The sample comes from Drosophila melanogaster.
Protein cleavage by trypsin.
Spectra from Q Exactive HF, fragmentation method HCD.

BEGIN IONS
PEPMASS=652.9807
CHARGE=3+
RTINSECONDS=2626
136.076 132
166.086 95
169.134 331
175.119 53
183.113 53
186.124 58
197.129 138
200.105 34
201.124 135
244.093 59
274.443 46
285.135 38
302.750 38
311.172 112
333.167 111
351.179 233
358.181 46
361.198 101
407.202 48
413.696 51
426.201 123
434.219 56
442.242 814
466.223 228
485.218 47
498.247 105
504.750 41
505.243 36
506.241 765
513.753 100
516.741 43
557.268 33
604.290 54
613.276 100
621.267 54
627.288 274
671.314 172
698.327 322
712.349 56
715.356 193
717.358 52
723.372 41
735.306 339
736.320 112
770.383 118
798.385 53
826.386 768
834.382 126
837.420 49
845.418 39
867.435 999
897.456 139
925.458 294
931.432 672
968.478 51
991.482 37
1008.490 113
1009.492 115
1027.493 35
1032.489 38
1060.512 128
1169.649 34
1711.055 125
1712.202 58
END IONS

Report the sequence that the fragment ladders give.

The neutral mass calculated from the precursor m/z 652.9807 and charge 3+ is 1955.920 Da.

Starting from water plus a proton (19.018), the y series reads from the C-terminus:
y1 175.119: +156.101 = R
y? 506.241: +331.122 = a gap, not read here
y? 621.267: +115.026 = D
y? 735.306: +114.039 = N
y? 834.382: +99.076 = V
y? 931.432: +97.050 = P
y? 1032.489: +101.057 = T
Delta (MH+ - last y): 924.44 = a gap, not read here

b ladder, read from the N-terminal end, beginning with a proton (1.007):
b? 351.179: +350.172 = a gap, not read here
b? 498.247: +147.068 = F
b? 627.288: +129.041 = E
b? 698.327: +71.039 = A
b? 826.386: +128.059 = Q
b? 925.458: +99.072 = V

Sequence with mass gaps: (350.172 Da)FEAQVTPVND(331.122 Da)R.

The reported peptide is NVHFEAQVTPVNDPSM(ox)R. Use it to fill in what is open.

- NVH: calculated 350.170, observed 350.172
- PSM(ox): calculated 331.120, observed 331.122
Whole peptide: calculated 1955.916 Da, measured 1955.920.

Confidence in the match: 99%
Peak annotations: y1 at 175.119, y4 at 506.241, y5 at 621.267, y6 at 735.306, y7 at 834.382, y8 at 931.432, y8^2 at 466.223, y9 at 1032.489, y9^2 at 516.741, b3 at 351.179, b4 at 498.247, b5 at 627.288, b6 at 698.327, b7 at 826.386, b7^2 at 413.696, b8 at 925.458, b9^2 at 513.753, y4-CH4SO at 442.242, y6-CH4SO at 671.314, y7-CH4SO at 770.383, y8-CH4SO at 867.435, y8-CH4SO^2 at 434.219, y9-CH4SO at 968.478, y10-H2O^2 at 557.268, b3-H2O at 333.167, b9-H2O at 1008.490, b9-NH3 at 1009.492, b9-H2O^2 at 504.750, b9-NH3^2 at 505.243, b13-H2O^2 at 717.358, a2 at 186.124, a8 at 897.456, internal-PV-CO at 169.134, internal-VT-H2O at 183.113, internal-PV at 197.129, internal-AQ at 200.105, internal-VT at 201.124, internal-HF at 285.135, internal-PVN at 311.172, internal-PVND at 426.201, internal-HFEA at 485.218